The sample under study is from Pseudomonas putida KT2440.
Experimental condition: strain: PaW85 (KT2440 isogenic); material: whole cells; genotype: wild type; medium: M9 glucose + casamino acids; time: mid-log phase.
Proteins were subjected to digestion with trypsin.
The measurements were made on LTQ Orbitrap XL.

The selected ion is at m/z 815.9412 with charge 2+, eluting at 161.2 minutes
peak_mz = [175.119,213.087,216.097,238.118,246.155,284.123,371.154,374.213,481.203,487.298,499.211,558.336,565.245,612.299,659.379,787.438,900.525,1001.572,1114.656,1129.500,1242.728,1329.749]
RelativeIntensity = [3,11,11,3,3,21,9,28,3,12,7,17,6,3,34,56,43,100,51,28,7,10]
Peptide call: ETASQLTLQTALGAAR, confident
Precursor error: -0.5 ppm
Intensity explained: 92%
Backbone bonds with an ion: 12 of 15
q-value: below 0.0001
Protein's organism: Pseudomonas putida
Annotated peaks: y1 at 175.119 | y2 at 246.155 | y4 at 374.213 | y5 at 487.298 | y6 at 558.336 | y7 at 659.379 | y8 at 787.438 | y9 at 900.525 | y10 at 1001.572 | y11 at 1114.656 | y12 at 1242.728 | y13 at 1329.749 | b2-H2O at 213.087 | b3-H2O at 284.123 | b4-H2O at 371.154 | b5-H2O at 499.211 | b6-H2O at 612.299 | internal SQ at 216.097